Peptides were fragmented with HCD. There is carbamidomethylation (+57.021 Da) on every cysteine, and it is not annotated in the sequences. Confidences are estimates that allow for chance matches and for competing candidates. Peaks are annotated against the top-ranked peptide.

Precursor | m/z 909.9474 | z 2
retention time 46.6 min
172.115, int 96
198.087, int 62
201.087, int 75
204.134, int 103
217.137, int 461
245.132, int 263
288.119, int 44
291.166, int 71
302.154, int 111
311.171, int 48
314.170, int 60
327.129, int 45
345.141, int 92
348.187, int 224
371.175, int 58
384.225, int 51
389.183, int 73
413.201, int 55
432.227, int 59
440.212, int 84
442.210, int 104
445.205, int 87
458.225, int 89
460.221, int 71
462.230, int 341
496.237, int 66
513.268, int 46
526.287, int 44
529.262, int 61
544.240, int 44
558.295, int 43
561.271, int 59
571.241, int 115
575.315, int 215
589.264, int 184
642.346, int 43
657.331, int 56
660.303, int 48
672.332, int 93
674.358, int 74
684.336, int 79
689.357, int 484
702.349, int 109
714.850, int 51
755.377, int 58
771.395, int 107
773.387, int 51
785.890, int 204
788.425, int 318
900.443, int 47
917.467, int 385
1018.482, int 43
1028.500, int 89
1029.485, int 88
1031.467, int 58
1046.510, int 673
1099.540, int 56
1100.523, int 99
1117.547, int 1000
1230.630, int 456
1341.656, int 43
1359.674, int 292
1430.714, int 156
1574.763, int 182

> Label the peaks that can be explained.
204.134: y2; 291.166: y3; 348.187: y4; 462.230: y5; 575.315: y6; 689.357: y7; 788.425: y8; 917.467: y9; 1046.510: y10; 1117.547: y11; 1230.630: y12; 1359.674: y13; 1430.714: y14; 1574.763: y16; 245.132: b2; 302.154: b3; 389.183: b4; 460.221: b5; 589.264: b6; 702.349: b7; 773.387: b8; 1031.467: b10; 445.205: y5-NH3; 672.332: y7-NH3; 771.395: y8-NH3; 900.443: y9-NH3; 1028.500: y10-H2O; 1029.485: y10-NH3; 1099.540: y11-H2O; 1100.523: y11-NH3; 1341.656: y13-H2O; 371.175: b4-H2O; 442.210: b5-H2O; 684.336: b7-H2O; 755.377: b8-H2O; 217.137: a2; 432.227: a5; 561.271: a6; 674.358: a7; 201.087: internal-AE; 288.119: internal-SAE; 314.170: internal-AEL; 345.141: internal-GSAE

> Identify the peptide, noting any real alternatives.
MLGSAELAEEVNLNGSGK (0.99)